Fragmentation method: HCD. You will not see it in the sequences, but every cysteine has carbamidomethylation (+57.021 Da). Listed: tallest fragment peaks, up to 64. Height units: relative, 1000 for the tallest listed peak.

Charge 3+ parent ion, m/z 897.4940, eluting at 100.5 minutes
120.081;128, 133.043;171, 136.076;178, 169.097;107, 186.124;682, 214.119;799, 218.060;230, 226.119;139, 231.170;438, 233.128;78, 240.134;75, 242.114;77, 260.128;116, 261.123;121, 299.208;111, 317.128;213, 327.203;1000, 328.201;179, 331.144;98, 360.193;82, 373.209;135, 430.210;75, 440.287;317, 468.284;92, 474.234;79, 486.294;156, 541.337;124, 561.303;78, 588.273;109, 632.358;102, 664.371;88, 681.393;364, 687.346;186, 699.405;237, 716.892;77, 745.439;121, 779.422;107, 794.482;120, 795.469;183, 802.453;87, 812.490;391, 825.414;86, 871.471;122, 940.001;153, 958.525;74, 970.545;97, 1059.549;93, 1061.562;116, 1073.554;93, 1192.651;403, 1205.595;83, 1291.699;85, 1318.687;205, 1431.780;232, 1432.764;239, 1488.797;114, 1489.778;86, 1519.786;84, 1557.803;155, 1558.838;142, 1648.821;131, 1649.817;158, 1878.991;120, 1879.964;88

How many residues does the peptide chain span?
The peptide has 25 residues.

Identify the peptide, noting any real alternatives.
NVLITSALPYVNNVPHLGNIIGCVL [99%]

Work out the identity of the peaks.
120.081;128 unassigned, 133.043;171 Imm-C(cam), 136.076;178 Imm-Y, 169.097;107 unassigned, 186.124;682 a2, 214.119;799 b2, 218.060;230 int. GC, 226.119;139 unassigned, 231.170;438 y2, 233.128;78 int. PY-CO, 240.134;75 unassigned, 242.114;77 unassigned, 260.128;116 unassigned, 261.123;121 int. PY, 299.208;111 a3, 317.128;213 int. GCV, 327.203;1000 b3, 328.201;179 unassigned, 331.144;98 int. IGC, 360.193;82 int. PYV, 373.209;135 int. ITSA, 430.210;75 y4-H2O, 440.287;317 b4, 468.284;92 unassigned, 474.234;79 int. PYVN, 486.294;156 unassigned, 541.337;124 b5, 561.303;78 y5, 588.273;109 unassigned, 632.358;102 unassigned, 664.371;88 unassigned, 681.393;364 b7-H2O, 687.346;186 int. PYVNNV, 699.405;237 b7, 716.892;77 unassigned, 745.439;121 unassigned, 779.422;107 unassigned, 794.482;120 b8-H2O, 795.469;183 b8-NH3, 802.453;87 unassigned, 812.490;391 b8, 825.414;86 unassigned, 871.471;122 unassigned, 940.001;153 y17(2+), 958.525;74 unassigned, 970.545;97 unassigned, 1059.549;93 unassigned, 1061.562;116 unassigned, 1073.554;93 unassigned, 1192.651;403 y11, 1205.595;83 unassigned, 1291.699;85 unassigned, 1318.687;205 unassigned, 1431.780;232 unassigned, 1432.764;239 unassigned, 1488.797;114 unassigned, 1489.778;86 unassigned, 1519.786;84 unassigned, 1557.803;155 unassigned, 1558.838;142 unassigned, 1648.821;131 unassigned, 1649.817;158 unassigned, 1878.991;120 y17, 1879.964;88 unassigned

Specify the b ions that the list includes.
b2, b3, b4, b5, b7 and b8.

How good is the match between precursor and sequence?
That is an error of -0.9 ppm, since the calculated m/z is 897.4948.

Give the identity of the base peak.
m/z 327.203 is due to b3, that is, the first 3 residues (NVL), charge 1+.